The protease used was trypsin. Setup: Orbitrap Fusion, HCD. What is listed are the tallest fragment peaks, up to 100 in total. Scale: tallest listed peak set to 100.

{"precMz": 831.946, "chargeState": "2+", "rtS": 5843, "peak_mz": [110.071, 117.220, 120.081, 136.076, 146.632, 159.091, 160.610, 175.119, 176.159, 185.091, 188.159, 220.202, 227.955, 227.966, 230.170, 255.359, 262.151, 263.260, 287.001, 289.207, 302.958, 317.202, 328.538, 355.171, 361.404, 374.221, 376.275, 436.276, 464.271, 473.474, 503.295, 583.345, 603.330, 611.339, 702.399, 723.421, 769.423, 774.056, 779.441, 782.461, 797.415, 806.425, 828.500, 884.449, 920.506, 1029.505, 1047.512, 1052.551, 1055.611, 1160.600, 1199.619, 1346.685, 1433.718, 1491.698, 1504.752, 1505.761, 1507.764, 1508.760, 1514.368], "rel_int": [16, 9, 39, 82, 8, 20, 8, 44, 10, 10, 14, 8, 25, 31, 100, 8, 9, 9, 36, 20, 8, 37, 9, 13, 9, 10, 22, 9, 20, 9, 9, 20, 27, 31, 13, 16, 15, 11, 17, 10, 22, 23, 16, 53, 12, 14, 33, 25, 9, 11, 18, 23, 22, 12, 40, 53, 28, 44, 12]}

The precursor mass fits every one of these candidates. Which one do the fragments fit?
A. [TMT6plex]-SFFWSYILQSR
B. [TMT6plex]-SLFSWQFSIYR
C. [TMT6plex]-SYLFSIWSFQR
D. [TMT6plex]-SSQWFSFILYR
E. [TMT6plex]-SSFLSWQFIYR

Chosen: A ([TMT6plex]-SFFWSYILQSR). Compare the matched b and y ions: 14 for A, 3 for B, 3 for C, 3 for D and 3 for E.

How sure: firm
Identified fragments:
ion	m/z
y1	175.119
y2	262.151
y4	503.295
y6	779.441
y8	1052.551
y9	1199.619
y10	1346.685
b1	317.202
b2	464.271
b3	611.339
b4	797.415
b5	884.449
b6	1047.512
b7	1160.600
b6-H2O	1029.505
a1	289.207
a2	436.276
a3	583.345
a4	769.423
immonium F	120.081
immonium Y	136.076
immonium W	159.091
whole tag	230.170